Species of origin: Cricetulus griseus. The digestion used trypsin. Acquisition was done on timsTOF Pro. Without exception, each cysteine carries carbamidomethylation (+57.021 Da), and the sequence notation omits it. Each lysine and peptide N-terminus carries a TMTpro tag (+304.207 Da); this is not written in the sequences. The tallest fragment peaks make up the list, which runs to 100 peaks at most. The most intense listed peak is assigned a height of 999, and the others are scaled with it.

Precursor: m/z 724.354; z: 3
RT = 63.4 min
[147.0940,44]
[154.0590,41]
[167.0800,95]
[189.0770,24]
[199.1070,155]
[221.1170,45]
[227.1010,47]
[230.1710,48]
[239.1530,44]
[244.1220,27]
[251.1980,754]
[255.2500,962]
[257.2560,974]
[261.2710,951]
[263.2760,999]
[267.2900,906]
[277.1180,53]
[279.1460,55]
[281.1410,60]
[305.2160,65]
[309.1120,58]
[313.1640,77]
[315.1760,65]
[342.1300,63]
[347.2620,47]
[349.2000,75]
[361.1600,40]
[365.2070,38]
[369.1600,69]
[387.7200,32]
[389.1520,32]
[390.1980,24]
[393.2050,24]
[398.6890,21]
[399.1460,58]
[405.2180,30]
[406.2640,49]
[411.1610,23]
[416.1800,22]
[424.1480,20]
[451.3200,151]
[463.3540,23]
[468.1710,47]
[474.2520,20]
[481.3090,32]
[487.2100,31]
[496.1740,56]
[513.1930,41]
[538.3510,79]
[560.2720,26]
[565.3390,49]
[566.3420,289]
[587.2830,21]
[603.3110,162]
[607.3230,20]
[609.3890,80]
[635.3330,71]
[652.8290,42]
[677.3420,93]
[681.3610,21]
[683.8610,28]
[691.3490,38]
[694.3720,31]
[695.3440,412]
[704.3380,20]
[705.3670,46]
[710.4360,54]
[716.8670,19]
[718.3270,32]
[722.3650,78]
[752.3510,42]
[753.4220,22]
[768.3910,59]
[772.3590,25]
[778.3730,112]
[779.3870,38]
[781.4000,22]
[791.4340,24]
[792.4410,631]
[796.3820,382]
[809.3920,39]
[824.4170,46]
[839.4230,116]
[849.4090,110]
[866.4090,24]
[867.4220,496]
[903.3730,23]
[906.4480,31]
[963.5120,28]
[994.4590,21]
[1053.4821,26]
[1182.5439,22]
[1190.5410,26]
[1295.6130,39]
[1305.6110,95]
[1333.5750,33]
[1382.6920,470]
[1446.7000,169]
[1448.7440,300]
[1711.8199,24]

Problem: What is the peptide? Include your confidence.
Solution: TCETAPEDGNPEDK
Posterior probability: 0.99
Competing matches: none found

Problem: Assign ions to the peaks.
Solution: y4 (792.4410), b5 (867.4220), b3 (695.3440), b4 (796.3820), y2 (566.3420), y1 (451.3200), a5 (839.4230), b4-18 (778.3730), b5-18 (849.4090), cleaved tag (305.2160), int(PED) (342.1300), a4 (768.3910), b1 (406.2640), y9^2+ (652.8290), int(PEDGN) (513.1930), y4-18^2+ (387.7200), y6 (963.5120), b8-18 (1190.5410)

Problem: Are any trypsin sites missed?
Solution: The peptide contains none.